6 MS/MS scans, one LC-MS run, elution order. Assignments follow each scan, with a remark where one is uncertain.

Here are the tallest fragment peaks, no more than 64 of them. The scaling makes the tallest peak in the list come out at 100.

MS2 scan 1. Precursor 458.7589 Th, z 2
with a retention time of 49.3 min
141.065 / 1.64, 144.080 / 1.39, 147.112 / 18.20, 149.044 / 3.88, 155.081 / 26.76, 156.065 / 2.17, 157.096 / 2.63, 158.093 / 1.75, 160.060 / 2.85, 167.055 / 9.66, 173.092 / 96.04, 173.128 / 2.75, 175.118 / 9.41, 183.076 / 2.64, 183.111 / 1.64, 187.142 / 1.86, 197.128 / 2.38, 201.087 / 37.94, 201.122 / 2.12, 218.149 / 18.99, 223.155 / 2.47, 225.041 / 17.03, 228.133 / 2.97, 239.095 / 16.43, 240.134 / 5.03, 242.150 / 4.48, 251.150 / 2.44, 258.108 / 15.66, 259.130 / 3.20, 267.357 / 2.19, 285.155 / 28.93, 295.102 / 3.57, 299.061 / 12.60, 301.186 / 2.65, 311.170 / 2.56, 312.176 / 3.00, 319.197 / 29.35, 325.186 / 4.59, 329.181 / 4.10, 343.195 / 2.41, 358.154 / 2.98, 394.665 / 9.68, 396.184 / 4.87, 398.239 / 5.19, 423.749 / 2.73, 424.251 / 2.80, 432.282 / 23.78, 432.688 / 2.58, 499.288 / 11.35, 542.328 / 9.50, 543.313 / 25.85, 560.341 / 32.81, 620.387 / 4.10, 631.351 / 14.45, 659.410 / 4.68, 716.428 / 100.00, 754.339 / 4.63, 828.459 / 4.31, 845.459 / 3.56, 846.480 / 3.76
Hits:
1. AQ[+0.9840]GVQLTAK | 98%
Ion assignments:
141.065 / 1.64 <?>, 144.080 / 1.39 <?>, 147.112 / 18.20 <y1>, 149.044 / 3.88 <?>, 155.081 / 26.76 <?>, 156.065 / 2.17 <?>, 157.096 / 2.63 <int GV>, 158.093 / 1.75 <?>, 160.060 / 2.85 <?>, 167.055 / 9.66 <?>, 173.092 / 96.04 <a2>, 173.128 / 2.75 <?>, 175.118 / 9.41 <?>, 183.076 / 2.64 <b2-H2O>, 183.111 / 1.64 <?>, 187.142 / 1.86 <?>, 197.128 / 2.38 <?>, 201.087 / 37.94 <b2>, 201.122 / 2.12 <y2-NH3>, 218.149 / 18.99 <y2>, 223.155 / 2.47 <?>, 225.041 / 17.03 <?>, 228.133 / 2.97 <int VQ>, 239.095 / 16.43 <?>, 240.134 / 5.03 <?>, 242.150 / 4.48 <int QL>, 251.150 / 2.44 <?>, 258.108 / 15.66 <b3>, 259.130 / 3.20 <?>, 267.357 / 2.19 <?>, 285.155 / 28.93 <int GVQ>, 295.102 / 3.57 <?>, 299.061 / 12.60 <?>, 301.186 / 2.65 <y3-H2O>, 311.170 / 2.56 <?>, 312.176 / 3.00 <?>, 319.197 / 29.35 <y3>, 325.186 / 4.59 <int QLT-H2O>, 329.181 / 4.10 <?>, 343.195 / 2.41 <int QLT>, 358.154 / 2.98 <?>, 394.665 / 9.68 <?>, 396.184 / 4.87 <?>, 398.239 / 5.19 <int GVQL>, 423.749 / 2.73 <?>, 424.251 / 2.80 <?>, 432.282 / 23.78 <y4>, 432.688 / 2.58 <?>, 499.288 / 11.35 <?>, 542.328 / 9.50 <y5-H2O>, 543.313 / 25.85 <y5-NH3>, 560.341 / 32.81 <y5>, 620.387 / 4.10 <?>, 631.351 / 14.45 <?>, 659.410 / 4.68 <y6>, 716.428 / 100.00 <y7>, 754.339 / 4.63 <?>, 828.459 / 4.31 <?>, 845.459 / 3.56 <?>, 846.480 / 3.76 <?>

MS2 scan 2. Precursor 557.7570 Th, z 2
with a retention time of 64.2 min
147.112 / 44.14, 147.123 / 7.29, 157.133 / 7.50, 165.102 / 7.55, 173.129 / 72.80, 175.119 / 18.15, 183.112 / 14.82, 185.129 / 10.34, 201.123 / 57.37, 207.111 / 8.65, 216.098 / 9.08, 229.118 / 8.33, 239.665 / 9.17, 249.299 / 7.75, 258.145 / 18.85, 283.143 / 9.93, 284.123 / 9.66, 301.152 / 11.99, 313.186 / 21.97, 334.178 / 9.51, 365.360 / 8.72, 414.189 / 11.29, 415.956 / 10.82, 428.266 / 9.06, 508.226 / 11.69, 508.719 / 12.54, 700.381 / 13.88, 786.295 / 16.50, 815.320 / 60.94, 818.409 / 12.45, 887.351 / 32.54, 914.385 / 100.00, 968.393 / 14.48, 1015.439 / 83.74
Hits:
1. VTVEDC[+57.0215]LEK plus a sodium ion in place of a proton (+21.982 Da), site not determined | 90%
Ion assignments:
147.112 / 44.14 <y1>, 147.123 / 7.29 <?>, 157.133 / 7.50 <?>, 165.102 / 7.55 <?>, 173.129 / 72.80 <a2>, 175.119 / 18.15 <?>, 183.112 / 14.82 <b2-H2O>, 185.129 / 10.34 <?>, 201.123 / 57.37 <b2>, 207.111 / 8.65 <?>, 216.098 / 9.08 <?>, 229.118 / 8.33 <?>, 239.665 / 9.17 <?>, 249.299 / 7.75 <?>, 258.145 / 18.85 <y2-H2O>, 283.143 / 9.93 <?>, 284.123 / 9.66 <?>, 301.152 / 11.99 <?>, 313.186 / 21.97 <?>, 334.178 / 9.51 <?>, 365.360 / 8.72 <?>, 414.189 / 11.29 <?>, 415.956 / 10.82 <?>, 428.266 / 9.06 <?>, 508.226 / 11.69 <y8++>, 508.719 / 12.54 <?>, 700.381 / 13.88 <?>, 786.295 / 16.50 <?>, 815.320 / 60.94 <y6>, 818.409 / 12.45 <?>, 887.351 / 32.54 <?>, 914.385 / 100.00 <y7>, 968.393 / 14.48 <b8>, 1015.439 / 83.74 <y8>

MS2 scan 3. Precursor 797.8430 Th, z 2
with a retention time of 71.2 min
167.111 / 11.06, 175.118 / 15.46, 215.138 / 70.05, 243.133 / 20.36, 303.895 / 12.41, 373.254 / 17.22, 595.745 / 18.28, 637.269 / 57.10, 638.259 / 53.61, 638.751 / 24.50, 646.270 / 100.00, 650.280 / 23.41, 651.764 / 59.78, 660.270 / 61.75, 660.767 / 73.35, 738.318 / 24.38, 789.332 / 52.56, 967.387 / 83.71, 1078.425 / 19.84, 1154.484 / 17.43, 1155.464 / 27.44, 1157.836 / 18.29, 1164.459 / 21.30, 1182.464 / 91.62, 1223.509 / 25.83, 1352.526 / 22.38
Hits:
1. ELEQQAMDNTHVGT plus a sodium ion in place of a proton (+21.982 Da), site not determined | 40%
2. something else | 60%
Ion assignments:
167.111 / 11.06 <?>, 175.118 / 15.46 <?>, 215.138 / 70.05 <a2>, 243.133 / 20.36 <b2>, 303.895 / 12.41 <?>, 373.254 / 17.22 <?>, 595.745 / 18.28 <?>, 637.269 / 57.10 <?>, 638.259 / 53.61 <?>, 638.751 / 24.50 <?>, 646.270 / 100.00 <?>, 650.280 / 23.41 <?>, 651.764 / 59.78 <b11-NH3++>, 660.270 / 61.75 <b11++>, 660.767 / 73.35 <b11++ isotope>, 738.318 / 24.38 <b13++>, 789.332 / 52.56 <parent-NH3++>, 967.387 / 83.71 <b8>, 1078.425 / 19.84 <y10-NH3>, 1154.484 / 17.43 <a10>, 1155.464 / 27.44 <?>, 1157.836 / 18.29 <?>, 1164.459 / 21.30 <b10-H2O>, 1182.464 / 91.62 <b10>, 1223.509 / 25.83 <y11>, 1352.526 / 22.38 <y12>

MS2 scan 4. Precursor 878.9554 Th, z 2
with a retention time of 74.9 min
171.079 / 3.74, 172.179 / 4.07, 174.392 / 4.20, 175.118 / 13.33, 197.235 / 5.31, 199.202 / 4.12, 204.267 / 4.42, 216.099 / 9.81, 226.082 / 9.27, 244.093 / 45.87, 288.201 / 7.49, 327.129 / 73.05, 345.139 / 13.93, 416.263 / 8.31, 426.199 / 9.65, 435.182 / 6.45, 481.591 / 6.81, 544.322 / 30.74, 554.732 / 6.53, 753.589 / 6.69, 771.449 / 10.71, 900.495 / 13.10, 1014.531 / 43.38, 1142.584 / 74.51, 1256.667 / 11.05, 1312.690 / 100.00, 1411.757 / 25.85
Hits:
1. NETVGIQNEQVQQIR with an M+1 precursor | 99%
Ion assignments:
171.079 / 3.74 <?>, 172.179 / 4.07 <?>, 174.392 / 4.20 <?>, 175.118 / 13.33 <y1>, 197.235 / 5.31 <?>, 199.202 / 4.12 <?>, 204.267 / 4.42 <?>, 216.099 / 9.81 <a2>, 226.082 / 9.27 <b2-H2O>, 244.093 / 45.87 <b2>, 288.201 / 7.49 <y2>, 327.129 / 73.05 <b3-H2O>, 345.139 / 13.93 <b3>, 416.263 / 8.31 <y3>, 426.199 / 9.65 <b4-H2O>, 435.182 / 6.45 <?>, 481.591 / 6.81 <?>, 544.322 / 30.74 <y4>, 554.732 / 6.53 <?>, 753.589 / 6.69 <?>, 771.449 / 10.71 <y6>, 900.495 / 13.10 <y7>, 1014.531 / 43.38 <y8>, 1142.584 / 74.51 <y9>, 1256.667 / 11.05 <?>, 1312.690 / 100.00 <y11>, 1411.757 / 25.85 <y12>

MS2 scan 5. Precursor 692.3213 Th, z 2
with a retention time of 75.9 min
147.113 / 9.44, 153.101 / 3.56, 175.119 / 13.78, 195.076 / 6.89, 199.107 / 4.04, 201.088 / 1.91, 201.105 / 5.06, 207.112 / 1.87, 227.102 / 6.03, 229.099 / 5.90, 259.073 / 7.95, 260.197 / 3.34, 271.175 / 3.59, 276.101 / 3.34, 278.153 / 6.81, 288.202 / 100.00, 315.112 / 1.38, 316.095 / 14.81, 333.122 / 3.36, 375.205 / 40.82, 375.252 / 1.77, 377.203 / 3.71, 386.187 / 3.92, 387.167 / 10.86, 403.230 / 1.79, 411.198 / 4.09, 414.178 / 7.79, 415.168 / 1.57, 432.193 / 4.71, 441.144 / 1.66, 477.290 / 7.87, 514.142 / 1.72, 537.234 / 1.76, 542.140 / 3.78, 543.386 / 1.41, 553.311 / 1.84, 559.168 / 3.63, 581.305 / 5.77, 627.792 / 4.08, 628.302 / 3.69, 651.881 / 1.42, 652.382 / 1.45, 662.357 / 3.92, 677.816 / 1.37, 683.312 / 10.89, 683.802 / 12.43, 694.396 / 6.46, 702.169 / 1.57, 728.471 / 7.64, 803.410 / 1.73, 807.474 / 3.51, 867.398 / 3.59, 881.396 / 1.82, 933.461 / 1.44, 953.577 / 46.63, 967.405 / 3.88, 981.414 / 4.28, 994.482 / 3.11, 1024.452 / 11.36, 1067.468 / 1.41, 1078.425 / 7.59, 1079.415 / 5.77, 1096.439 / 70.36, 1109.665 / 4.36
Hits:
1. EAVESNSIEDLR with a sodium ion in place of a proton (+21.982 Da); the site is not settled | 90%
Ion assignments:
147.113 / 9.44 <?>, 153.101 / 3.56 <?>, 175.119 / 13.78 <y1>, 195.076 / 6.89 <?>, 199.107 / 4.04 <?>, 201.088 / 1.91 <b2>, 201.105 / 5.06 <?>, 207.112 / 1.87 <?>, 227.102 / 6.03 <?>, 229.099 / 5.90 <?>, 259.073 / 7.95 <?>, 260.197 / 3.34 <?>, 271.175 / 3.59 <y2-NH3>, 276.101 / 3.34 <?>, 278.153 / 6.81 <?>, 288.202 / 100.00 <y2>, 315.112 / 1.38 <?>, 316.095 / 14.81 <?>, 333.122 / 3.36 <?>, 375.205 / 40.82 <?>, 375.252 / 1.77 <?>, 377.203 / 3.71 <?>, 386.187 / 3.92 <?>, 387.167 / 10.86 <?>, 403.230 / 1.79 <y3>, 411.198 / 4.09 <?>, 414.178 / 7.79 <?>, 415.168 / 1.57 <?>, 432.193 / 4.71 <?>, 441.144 / 1.66 <?>, 477.290 / 7.87 <?>, 514.142 / 1.72 <?>, 537.234 / 1.76 <?>, 542.140 / 3.78 <?>, 543.386 / 1.41 <?>, 553.311 / 1.84 <?>, 559.168 / 3.63 <?>, 581.305 / 5.77 <?>, 627.792 / 4.08 <?>, 628.302 / 3.69 <?>, 651.881 / 1.42 <?>, 652.382 / 1.45 <?>, 662.357 / 3.92 <?>, 677.816 / 1.37 <?>, 683.312 / 10.89 <parent-H2O++>, 683.802 / 12.43 <parent-NH3++>, 694.396 / 6.46 <?>, 702.169 / 1.57 <?>, 728.471 / 7.64 <?>, 803.410 / 1.73 <?>, 807.474 / 3.51 <?>, 867.398 / 3.59 <?>, 881.396 / 1.82 <?>, 933.461 / 1.44 <y8>, 953.577 / 46.63 <?>, 967.405 / 3.88 <?>, 981.414 / 4.28 <b9>, 994.482 / 3.11 <?>, 1024.452 / 11.36 <?>, 1067.468 / 1.41 <y9-NH3>, 1078.425 / 7.59 <b10-H2O>, 1079.415 / 5.77 <b10-NH3>, 1096.439 / 70.36 <b10>, 1109.665 / 4.36 <?>

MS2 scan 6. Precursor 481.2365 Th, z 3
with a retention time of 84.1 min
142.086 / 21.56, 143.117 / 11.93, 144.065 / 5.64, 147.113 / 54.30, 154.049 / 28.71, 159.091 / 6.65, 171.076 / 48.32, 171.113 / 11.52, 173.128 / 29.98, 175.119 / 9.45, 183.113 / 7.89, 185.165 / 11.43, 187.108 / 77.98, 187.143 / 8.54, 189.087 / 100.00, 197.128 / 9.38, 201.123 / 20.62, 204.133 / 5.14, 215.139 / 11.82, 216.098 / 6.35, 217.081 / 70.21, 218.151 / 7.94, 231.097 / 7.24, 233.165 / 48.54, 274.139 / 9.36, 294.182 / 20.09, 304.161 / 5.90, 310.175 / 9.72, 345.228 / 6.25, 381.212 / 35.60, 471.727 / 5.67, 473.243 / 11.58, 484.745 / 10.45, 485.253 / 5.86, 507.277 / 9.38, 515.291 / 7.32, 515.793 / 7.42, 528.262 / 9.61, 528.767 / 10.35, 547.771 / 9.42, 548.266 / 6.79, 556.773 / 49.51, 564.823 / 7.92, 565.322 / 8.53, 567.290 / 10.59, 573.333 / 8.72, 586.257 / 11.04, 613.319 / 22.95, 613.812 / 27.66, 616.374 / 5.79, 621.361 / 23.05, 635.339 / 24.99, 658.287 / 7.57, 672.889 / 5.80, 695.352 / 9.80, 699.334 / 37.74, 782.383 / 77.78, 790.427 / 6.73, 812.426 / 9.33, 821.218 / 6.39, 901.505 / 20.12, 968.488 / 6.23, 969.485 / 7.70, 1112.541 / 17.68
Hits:
1. SELGSK[+58.0055]SQWSFK | 75%
2. something else | 25%
Ion assignments:
142.086 / 21.56 <?>, 143.117 / 11.93 <int LG-CO>, 144.065 / 5.64 <?>, 147.113 / 54.30 <y1>, 154.049 / 28.71 <?>, 159.091 / 6.65 <imm W>, 171.076 / 48.32 <?>, 171.113 / 11.52 <int LG>, 173.128 / 29.98 <?>, 175.119 / 9.45 <?>, 183.113 / 7.89 <?>, 185.165 / 11.43 <?>, 187.108 / 77.98 <?>, 187.143 / 8.54 <?>, 189.087 / 100.00 <a2>, 197.128 / 9.38 <?>, 201.123 / 20.62 <?>, 204.133 / 5.14 <?>, 215.139 / 11.82 <?>, 216.098 / 6.35 <int SQ>, 217.081 / 70.21 <b2>, 218.151 / 7.94 <?>, 231.097 / 7.24 <?>, 233.165 / 48.54 <?>, 274.139 / 9.36 <int SK[+58.0055]>, 294.182 / 20.09 <y2>, 304.161 / 5.90 <?>, 310.175 / 9.72 <?>, 345.228 / 6.25 <?>, 381.212 / 35.60 <y3>, 471.727 / 5.67 <?>, 473.243 / 11.58 <?>, 484.745 / 10.45 <y7++>, 485.253 / 5.86 <?>, 507.277 / 9.38 <?>, 515.291 / 7.32 <?>, 515.793 / 7.42 <?>, 528.262 / 9.61 <y8++>, 528.767 / 10.35 <y8++ isotope>, 547.771 / 9.42 <y9-H2O++>, 548.266 / 6.79 <y9-NH3++>, 556.773 / 49.51 <y9++>, 564.823 / 7.92 <?>, 565.322 / 8.53 <?>, 567.290 / 10.59 <y4>, 573.333 / 8.72 <?>, 586.257 / 11.04 <?>, 613.319 / 22.95 <y10++>, 613.812 / 27.66 <?>, 616.374 / 5.79 <?>, 621.361 / 23.05 <?>, 635.339 / 24.99 <?>, 658.287 / 7.57 <?>, 672.889 / 5.80 <?>, 695.352 / 9.80 <y5>, 699.334 / 37.74 <?>, 782.383 / 77.78 <y6>, 790.427 / 6.73 <?>, 812.426 / 9.33 <?>, 821.218 / 6.39 <?>, 901.505 / 20.12 <?>, 968.488 / 6.23 <y7>, 969.485 / 7.70 <?>, 1112.541 / 17.68 <y9>

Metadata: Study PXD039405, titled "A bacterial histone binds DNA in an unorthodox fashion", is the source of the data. The proteins had been digested by trypsin. Precursors were fragmented using HCD.